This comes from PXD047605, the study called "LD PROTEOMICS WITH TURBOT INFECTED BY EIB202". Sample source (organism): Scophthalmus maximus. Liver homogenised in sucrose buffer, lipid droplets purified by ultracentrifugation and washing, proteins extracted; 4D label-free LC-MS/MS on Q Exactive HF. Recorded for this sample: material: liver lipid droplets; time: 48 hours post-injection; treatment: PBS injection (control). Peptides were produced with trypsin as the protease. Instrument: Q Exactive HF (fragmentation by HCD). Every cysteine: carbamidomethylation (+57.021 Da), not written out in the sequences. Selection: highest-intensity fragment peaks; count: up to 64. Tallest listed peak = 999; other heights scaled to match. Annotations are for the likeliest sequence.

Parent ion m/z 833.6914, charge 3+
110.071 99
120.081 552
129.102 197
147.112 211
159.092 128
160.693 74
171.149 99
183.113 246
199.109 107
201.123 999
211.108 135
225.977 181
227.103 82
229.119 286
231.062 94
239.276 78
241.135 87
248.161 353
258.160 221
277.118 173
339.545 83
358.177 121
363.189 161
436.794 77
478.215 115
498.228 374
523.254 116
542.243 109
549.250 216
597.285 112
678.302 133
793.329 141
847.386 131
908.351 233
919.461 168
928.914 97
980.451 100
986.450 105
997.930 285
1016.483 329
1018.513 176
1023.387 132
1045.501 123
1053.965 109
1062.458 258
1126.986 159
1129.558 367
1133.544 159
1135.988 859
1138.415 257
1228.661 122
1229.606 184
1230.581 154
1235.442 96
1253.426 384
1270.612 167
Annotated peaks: 201.123 [a2] | 1135.988 [y19^2+] | 120.081 [F immonium] | 1253.426 [y11] | 1129.558 [b9-H2O] | 248.161 [y2] | 1016.483 [b8-H2O] | 229.119 [b2] | 997.930 [y17^2+] | 1062.458 [y18^2+] | 1138.415 [y10] | 908.351 [y8] | 549.250 [y5] | 147.112 [y1] | 129.102 [y1-H2O] | 1229.606 [b10-NH3] | 277.118 [internal-FE] | 363.189 [y3] | 1126.986 [y19-H2O^2+] | 793.329 [y7] | 211.108 [b2-H2O] | 678.302 [y6] | 1023.387 [y9] | 1228.661 [b10-H2O] | 358.177 [b3-H2O] | 523.254 [internal-VFEF] | 478.215 [y4] | 199.109 [internal-PE-CO] | 1235.442 [y11-H2O] | 231.062 [internal-DD] | 227.103 [internal-PE]
Best hit: EVFEFRPELVDDDDDEADDTK
Est. probability: 0.99
Lower-ranked matches: none close
Modified residues: none | Calculated monoisotopic mass: 2498.0609 Da | Precursor mass error: -3.4 ppm | Bonds covered: 14 of 20 | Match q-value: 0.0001 | Order not fixed by the main ion series: E1-V2, F5-V10